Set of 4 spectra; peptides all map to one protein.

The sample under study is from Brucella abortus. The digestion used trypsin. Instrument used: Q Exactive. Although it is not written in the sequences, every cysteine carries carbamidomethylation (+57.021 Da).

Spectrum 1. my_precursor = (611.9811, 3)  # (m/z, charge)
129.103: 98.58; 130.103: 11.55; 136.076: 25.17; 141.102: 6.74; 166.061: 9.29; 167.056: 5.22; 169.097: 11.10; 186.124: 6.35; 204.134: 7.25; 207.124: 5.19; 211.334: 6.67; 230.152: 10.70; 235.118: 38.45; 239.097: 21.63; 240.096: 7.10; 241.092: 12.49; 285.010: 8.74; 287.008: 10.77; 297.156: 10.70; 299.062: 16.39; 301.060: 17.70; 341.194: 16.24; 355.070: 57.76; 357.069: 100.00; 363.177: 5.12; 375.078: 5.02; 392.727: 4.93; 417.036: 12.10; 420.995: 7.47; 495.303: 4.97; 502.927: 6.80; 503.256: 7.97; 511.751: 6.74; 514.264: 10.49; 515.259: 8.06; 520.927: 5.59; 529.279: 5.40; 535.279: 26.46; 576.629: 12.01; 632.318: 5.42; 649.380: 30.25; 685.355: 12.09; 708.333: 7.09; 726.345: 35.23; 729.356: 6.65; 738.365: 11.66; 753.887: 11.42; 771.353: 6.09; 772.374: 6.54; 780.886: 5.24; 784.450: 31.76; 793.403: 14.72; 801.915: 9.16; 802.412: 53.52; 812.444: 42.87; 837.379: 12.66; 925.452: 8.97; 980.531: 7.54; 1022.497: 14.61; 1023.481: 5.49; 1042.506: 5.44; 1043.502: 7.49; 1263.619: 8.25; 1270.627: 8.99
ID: GIRPAPGYPAQPDHTEK, very strong, 99%
Ions assigned: y1-H2O at 129.103; immonium Y at 136.076; int. PAQ at 297.156; b5 at 495.303; y9++ at 511.751; y4 at 514.264; b7 at 649.380; y6-H2O at 708.333; y6 at 726.345; a8 at 784.450; b8 at 812.444; y7-NH3 at 837.379; y8 at 925.452; b10 at 980.531; y9 at 1022.497

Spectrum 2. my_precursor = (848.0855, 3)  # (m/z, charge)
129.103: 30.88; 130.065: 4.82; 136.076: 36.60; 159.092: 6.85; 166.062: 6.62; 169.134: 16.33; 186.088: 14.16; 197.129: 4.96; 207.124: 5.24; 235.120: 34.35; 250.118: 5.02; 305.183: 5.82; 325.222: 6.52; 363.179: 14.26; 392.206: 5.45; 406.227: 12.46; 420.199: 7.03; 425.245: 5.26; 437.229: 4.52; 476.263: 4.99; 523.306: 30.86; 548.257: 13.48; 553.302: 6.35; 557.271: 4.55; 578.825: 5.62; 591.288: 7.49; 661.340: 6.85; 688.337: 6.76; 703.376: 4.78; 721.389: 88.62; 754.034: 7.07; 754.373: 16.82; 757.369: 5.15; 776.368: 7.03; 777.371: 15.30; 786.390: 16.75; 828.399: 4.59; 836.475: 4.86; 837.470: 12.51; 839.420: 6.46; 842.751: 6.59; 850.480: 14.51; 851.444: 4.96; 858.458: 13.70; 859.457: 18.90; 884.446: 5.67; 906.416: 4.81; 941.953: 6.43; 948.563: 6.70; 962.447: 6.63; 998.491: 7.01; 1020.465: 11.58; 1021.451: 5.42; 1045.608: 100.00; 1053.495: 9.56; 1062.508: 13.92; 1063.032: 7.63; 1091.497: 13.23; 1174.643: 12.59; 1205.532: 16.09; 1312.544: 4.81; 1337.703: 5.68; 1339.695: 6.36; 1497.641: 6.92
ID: ANPHQLDWENYEPVKPAFTGTK, very strong, 99%
Ions assigned: y1-H2O at 129.103; immonium Y at 136.076; immonium W at 159.092; int. PV-CO at 169.134; b2 at 186.088; int. PV at 197.129; int. PH-CO at 207.124; int. PH at 235.120; y3 at 305.183; int. PVK at 325.222; int. PHQ at 363.179; a4 at 392.206; y4 at 406.227; b4 at 420.199; y8++ at 425.245; int. PHQL at 476.263; y10++ at 523.306; b5 at 548.257; y5 at 553.302; y11-H2O++ at 578.825; int. PHQLD at 591.288; b6 at 661.340; y7-H2O at 703.376; y7 at 721.389; b7 at 776.368; int. PHQLDW at 777.371; y20+++ at 786.390; y9 at 948.563; b8 at 962.447; y10 at 1045.608; b9 at 1091.497; y11 at 1174.643; b10 at 1205.532; y12 at 1337.703; b12 at 1497.641

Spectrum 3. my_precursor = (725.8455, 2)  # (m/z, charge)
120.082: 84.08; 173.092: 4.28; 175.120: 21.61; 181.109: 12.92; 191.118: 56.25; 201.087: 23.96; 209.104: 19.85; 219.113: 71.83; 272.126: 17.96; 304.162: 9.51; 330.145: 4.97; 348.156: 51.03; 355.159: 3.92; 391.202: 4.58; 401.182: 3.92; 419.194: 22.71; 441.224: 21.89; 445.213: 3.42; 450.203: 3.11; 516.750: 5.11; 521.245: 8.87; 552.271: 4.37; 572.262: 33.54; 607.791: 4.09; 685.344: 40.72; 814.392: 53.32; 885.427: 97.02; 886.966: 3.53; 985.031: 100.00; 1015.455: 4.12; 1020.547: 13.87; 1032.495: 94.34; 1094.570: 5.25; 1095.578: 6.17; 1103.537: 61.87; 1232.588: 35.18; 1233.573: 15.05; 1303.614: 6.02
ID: FAEAFAELMHER, very strong, 99%
Ions assigned: immonium F at 120.082; int. AE-CO at 173.092; y1 at 175.120; a2 at 191.118; int. AE at 201.087; b2 at 219.113; int. AEA at 272.126; y2 at 304.162; b3-H2O at 330.145; b3 at 348.156; b4-H2O at 401.182; b4 at 419.194; y3 at 441.224; int. AELM at 445.213; y8++ at 516.750; y9++ at 552.271; y4 at 572.262; y10-H2O++ at 607.791; y5 at 685.344; y6 at 814.392; y7 at 885.427; y8 at 1032.495; y9 at 1103.537; y10 at 1232.588; y11 at 1303.614

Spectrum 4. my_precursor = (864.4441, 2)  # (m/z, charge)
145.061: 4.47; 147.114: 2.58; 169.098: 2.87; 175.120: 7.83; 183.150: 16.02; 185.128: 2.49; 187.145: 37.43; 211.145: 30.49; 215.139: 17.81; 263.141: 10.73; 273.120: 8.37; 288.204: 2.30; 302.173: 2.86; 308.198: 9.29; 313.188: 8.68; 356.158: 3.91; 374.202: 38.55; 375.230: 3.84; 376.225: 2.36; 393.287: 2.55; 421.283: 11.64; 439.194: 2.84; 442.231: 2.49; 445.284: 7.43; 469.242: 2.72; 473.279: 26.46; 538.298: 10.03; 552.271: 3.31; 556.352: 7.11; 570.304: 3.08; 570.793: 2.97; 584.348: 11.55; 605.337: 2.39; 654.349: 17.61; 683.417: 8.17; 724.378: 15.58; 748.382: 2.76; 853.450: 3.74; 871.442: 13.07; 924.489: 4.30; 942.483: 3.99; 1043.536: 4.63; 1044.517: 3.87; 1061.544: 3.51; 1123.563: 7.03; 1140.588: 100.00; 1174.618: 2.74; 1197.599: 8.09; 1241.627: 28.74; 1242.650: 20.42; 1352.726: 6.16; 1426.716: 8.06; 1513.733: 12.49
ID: TLSGQTPTAFWYSLR, very strong, 99%
Ions assigned: int. SG at 145.061; y1 at 175.120; a2 at 187.145; b2 at 215.139; int. SGQ at 273.120; y2 at 288.204; b3 at 302.173; y3 at 375.230; b5-H2O at 469.242; y4 at 538.298; y9++ at 570.793; y5 at 724.378; y13-H2O++ at 748.382; y6-H2O at 853.450; y6 at 871.442; y7-H2O at 924.489; y7 at 942.483; y8 at 1043.536; y9-NH3 at 1123.563; y9 at 1140.588; y10 at 1241.627; y12 at 1426.716; y13 at 1513.733

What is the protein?
Methionine synthase (metH, Q57FI9).

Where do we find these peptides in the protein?
TLSGQTPTAFWYSLR (238-252), ANPHQLDWENYEPVKPAFTGTK (936-957), FAEAFAELMHER (1122-1133), GIRPAPGYPAQPDHTEK (1159-1175).

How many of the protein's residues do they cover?
66 of 1261 residues; coverage 5%.